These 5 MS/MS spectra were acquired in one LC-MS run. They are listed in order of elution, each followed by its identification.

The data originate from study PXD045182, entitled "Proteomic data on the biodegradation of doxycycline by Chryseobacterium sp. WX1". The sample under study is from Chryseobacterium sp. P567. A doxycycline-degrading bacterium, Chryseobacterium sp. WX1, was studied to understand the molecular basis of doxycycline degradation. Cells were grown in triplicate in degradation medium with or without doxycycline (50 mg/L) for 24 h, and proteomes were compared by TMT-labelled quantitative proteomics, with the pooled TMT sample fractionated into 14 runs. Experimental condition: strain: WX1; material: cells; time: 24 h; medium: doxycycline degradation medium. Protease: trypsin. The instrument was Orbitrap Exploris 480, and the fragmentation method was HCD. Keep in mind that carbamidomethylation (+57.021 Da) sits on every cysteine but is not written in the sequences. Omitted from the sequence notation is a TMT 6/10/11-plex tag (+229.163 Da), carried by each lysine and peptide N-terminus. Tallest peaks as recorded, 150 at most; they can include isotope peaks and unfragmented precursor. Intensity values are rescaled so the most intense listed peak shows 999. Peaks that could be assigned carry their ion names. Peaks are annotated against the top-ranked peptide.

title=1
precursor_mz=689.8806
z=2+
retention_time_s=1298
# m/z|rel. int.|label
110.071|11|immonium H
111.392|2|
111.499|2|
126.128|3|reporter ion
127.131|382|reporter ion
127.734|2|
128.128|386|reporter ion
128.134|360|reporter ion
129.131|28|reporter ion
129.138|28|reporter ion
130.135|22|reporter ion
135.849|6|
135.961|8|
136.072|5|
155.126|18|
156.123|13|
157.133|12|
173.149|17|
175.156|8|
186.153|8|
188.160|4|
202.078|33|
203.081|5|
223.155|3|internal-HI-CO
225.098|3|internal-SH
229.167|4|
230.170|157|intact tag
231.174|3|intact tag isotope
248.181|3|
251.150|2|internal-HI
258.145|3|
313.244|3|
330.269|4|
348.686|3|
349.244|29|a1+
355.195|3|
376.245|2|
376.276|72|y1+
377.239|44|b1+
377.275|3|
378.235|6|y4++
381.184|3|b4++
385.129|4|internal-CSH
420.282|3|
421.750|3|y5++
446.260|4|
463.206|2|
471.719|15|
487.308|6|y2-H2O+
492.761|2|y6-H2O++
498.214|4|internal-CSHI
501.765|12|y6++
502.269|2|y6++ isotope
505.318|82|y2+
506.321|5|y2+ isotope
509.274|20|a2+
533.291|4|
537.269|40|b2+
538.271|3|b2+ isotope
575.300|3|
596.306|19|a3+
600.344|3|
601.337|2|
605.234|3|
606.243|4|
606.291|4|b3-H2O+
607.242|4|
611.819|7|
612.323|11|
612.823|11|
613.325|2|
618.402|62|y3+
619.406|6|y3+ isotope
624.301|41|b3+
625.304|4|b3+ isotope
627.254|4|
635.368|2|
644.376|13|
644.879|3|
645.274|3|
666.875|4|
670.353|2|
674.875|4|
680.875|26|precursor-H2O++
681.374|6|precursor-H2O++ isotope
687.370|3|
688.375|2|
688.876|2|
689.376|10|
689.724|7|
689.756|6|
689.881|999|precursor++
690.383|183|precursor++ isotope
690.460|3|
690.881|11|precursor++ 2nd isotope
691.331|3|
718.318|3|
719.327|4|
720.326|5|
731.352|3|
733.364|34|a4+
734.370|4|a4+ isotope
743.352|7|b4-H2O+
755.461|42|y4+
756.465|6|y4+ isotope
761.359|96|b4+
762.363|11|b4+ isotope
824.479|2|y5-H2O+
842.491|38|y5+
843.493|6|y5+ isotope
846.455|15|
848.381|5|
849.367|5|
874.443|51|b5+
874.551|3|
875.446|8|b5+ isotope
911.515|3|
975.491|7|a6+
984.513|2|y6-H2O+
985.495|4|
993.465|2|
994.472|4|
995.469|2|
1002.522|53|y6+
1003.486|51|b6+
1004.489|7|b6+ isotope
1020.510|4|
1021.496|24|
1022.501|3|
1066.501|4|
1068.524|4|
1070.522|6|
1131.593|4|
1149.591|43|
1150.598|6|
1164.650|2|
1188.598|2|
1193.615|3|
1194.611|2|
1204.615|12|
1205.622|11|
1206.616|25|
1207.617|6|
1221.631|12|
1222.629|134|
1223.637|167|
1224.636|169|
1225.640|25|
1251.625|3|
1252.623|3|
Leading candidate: FCSHIEK
P(correct): 99%
Error: -1.0 ppm | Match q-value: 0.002

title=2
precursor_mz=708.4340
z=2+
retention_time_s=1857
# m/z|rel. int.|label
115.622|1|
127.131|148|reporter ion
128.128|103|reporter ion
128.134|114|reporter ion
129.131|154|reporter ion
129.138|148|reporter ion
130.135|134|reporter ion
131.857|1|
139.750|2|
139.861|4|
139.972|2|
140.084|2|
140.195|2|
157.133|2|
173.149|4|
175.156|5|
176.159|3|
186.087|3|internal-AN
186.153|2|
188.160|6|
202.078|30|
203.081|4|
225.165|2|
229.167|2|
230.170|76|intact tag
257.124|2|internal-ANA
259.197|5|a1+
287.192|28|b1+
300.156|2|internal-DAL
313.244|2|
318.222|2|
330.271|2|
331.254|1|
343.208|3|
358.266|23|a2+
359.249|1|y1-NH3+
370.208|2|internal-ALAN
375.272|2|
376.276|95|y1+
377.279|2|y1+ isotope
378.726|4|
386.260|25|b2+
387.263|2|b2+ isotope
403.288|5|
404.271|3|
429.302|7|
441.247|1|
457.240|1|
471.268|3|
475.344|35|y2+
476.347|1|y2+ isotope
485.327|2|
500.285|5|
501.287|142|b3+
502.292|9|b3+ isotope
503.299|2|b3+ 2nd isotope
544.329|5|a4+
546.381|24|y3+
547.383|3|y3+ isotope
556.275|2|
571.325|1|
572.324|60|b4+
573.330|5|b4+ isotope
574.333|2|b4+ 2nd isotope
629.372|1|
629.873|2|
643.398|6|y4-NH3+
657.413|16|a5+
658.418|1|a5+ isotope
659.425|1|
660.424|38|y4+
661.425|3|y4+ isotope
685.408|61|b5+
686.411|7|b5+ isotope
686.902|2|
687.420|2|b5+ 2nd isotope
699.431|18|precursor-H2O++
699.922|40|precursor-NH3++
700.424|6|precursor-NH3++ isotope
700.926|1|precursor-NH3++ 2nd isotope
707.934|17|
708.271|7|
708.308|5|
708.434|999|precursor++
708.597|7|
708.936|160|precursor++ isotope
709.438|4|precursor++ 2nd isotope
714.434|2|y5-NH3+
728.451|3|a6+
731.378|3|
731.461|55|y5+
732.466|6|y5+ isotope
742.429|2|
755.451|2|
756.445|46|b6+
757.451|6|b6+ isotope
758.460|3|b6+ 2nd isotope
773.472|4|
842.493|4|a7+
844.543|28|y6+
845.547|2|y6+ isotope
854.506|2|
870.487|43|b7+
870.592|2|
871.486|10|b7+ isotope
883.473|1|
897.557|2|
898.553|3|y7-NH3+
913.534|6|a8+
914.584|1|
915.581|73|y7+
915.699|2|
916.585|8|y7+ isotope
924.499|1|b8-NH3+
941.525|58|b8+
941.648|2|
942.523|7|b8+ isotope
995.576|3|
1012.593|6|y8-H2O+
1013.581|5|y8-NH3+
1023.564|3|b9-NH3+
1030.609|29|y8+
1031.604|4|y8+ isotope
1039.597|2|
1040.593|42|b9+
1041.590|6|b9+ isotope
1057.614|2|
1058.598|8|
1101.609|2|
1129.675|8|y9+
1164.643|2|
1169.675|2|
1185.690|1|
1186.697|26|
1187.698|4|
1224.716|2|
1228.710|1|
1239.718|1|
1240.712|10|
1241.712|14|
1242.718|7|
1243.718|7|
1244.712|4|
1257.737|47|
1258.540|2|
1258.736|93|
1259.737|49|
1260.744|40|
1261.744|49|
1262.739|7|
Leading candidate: GVDALANAVK
P(correct): 99%
Error: -1.1 ppm | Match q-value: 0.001

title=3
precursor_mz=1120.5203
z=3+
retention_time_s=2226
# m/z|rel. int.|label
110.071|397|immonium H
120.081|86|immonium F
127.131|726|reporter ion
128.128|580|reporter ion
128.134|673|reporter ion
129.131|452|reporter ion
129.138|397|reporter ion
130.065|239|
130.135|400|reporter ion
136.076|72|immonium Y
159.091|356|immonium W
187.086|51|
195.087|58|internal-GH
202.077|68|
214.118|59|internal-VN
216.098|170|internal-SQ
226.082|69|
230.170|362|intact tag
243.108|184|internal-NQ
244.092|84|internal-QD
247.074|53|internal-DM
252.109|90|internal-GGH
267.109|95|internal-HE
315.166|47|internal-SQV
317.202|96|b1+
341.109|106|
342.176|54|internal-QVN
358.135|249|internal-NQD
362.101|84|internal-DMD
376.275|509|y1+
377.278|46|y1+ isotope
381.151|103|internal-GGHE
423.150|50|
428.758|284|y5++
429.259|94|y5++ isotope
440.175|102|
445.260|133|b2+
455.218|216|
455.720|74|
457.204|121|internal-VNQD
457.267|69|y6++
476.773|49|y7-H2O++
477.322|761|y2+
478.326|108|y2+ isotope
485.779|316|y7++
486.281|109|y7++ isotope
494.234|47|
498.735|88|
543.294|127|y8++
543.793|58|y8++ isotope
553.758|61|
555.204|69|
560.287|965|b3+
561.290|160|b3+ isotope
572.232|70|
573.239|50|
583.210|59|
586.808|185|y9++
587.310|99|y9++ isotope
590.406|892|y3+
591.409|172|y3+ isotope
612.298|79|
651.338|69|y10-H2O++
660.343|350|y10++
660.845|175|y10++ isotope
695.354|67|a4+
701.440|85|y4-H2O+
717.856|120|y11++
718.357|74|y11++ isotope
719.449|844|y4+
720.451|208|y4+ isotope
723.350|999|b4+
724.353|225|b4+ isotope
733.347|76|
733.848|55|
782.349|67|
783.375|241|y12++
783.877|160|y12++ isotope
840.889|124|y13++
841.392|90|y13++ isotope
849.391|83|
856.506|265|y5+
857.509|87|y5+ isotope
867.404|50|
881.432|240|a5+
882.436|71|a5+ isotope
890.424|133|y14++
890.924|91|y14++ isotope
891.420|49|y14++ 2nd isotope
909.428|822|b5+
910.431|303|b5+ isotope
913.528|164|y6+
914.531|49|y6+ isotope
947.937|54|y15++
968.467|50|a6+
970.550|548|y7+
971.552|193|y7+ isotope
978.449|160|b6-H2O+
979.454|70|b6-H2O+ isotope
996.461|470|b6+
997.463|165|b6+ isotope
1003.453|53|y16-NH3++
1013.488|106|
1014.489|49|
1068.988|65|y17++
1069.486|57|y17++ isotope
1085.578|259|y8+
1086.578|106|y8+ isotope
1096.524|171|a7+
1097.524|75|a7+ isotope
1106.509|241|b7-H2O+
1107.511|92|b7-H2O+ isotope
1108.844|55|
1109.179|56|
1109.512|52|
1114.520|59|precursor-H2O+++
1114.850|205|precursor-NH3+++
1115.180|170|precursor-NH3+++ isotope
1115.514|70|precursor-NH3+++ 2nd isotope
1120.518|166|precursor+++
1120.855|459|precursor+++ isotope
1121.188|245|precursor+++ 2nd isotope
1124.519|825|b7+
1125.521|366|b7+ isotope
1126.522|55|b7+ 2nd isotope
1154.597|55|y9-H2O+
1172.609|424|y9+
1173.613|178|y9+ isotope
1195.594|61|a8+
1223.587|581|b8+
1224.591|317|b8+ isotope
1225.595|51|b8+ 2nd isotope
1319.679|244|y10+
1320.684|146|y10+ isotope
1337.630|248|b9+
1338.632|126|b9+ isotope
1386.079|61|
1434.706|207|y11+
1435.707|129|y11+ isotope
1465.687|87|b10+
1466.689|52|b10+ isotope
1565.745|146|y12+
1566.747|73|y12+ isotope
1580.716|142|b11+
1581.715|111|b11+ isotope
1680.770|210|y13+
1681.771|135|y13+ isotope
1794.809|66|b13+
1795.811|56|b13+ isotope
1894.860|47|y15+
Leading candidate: SQDYWSQVNQDVDMDFSDGGHELTK
P(correct): 99%
Error: -1.9 ppm | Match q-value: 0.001

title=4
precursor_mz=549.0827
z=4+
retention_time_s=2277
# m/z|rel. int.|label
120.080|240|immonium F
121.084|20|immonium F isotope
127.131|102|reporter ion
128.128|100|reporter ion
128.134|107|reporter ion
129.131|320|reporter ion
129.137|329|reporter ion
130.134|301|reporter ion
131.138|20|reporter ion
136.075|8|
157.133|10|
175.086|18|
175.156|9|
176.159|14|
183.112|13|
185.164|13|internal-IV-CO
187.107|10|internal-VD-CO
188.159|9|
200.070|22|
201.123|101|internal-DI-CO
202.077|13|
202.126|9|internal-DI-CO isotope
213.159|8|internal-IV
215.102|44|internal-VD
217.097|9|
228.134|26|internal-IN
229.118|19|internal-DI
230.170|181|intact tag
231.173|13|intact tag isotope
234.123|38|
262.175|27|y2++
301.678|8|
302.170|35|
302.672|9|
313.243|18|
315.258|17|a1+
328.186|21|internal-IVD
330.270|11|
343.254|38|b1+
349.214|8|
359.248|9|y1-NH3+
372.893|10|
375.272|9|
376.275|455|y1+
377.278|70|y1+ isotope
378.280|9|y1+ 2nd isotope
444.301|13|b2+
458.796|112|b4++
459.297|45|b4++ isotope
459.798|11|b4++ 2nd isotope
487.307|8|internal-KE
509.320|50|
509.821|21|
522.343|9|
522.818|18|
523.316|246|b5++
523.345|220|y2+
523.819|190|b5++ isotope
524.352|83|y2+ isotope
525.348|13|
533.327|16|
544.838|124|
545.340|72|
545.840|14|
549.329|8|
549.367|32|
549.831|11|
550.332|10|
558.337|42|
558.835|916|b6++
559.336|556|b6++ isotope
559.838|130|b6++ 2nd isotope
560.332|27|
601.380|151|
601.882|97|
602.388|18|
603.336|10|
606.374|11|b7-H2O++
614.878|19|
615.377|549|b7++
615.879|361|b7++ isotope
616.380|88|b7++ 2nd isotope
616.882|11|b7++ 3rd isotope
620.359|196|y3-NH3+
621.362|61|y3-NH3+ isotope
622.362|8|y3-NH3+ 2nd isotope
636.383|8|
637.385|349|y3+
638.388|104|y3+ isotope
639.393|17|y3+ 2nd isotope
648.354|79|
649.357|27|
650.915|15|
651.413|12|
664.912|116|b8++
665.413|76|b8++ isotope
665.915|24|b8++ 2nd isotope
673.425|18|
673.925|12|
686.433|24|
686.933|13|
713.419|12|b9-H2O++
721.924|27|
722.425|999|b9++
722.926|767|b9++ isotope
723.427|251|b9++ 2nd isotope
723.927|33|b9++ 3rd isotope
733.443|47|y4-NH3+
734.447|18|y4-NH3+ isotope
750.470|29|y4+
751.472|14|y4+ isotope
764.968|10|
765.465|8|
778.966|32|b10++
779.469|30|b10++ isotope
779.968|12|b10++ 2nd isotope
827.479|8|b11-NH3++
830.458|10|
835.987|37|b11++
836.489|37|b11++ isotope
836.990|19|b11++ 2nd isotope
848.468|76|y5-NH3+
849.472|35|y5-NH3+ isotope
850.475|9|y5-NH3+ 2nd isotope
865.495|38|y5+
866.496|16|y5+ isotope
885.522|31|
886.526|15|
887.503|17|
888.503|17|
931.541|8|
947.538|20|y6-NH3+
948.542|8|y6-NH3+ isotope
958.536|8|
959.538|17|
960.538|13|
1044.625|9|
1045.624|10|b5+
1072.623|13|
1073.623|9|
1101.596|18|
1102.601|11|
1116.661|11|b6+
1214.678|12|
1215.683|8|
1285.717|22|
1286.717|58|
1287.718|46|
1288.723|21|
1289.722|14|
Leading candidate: LTDKEAIVDINFK
P(correct): 99%
Error: -0.4 ppm | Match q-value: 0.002

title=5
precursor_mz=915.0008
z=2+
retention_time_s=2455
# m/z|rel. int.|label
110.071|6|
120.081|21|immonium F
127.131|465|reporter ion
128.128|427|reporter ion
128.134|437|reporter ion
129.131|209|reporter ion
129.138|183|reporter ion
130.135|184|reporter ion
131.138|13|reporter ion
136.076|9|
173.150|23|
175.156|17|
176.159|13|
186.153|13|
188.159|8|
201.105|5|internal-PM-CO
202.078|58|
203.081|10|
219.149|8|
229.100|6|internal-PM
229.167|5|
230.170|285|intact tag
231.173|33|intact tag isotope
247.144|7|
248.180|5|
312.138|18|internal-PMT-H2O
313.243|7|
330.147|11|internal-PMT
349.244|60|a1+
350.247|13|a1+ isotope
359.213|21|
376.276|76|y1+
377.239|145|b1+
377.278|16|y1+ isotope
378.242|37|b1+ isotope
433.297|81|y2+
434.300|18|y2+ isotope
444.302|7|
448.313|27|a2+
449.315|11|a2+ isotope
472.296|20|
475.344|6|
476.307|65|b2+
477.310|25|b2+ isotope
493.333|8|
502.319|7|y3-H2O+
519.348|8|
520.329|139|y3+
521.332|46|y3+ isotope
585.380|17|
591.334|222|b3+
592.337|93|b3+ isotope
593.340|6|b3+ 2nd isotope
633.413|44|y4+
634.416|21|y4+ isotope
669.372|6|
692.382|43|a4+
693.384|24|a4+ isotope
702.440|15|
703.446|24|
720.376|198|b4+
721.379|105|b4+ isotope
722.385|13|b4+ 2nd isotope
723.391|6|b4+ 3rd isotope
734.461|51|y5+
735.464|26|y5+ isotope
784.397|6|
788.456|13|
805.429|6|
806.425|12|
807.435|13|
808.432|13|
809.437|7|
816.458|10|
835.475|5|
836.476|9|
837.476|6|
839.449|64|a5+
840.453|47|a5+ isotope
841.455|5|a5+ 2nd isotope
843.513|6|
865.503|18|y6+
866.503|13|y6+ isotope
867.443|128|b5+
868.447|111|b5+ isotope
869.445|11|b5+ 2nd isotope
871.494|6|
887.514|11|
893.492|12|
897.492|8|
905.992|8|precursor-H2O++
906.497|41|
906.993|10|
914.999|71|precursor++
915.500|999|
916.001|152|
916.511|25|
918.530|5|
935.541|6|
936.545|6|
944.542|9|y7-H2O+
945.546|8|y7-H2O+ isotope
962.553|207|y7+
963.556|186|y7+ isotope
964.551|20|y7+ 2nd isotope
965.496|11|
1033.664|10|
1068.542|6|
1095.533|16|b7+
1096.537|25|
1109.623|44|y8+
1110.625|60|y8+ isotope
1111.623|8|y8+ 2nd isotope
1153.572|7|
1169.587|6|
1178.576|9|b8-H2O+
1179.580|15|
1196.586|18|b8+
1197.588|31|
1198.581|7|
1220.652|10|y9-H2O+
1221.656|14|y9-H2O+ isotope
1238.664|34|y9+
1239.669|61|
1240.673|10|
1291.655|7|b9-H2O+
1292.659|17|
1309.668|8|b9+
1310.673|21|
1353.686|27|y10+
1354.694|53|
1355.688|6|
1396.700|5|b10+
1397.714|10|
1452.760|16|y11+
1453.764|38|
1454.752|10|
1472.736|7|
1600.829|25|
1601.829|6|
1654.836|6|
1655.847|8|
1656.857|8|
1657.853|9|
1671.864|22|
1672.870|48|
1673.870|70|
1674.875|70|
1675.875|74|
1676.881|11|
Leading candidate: FVDEFPMTISGK
P(correct): 99%
Error: +1.3 ppm | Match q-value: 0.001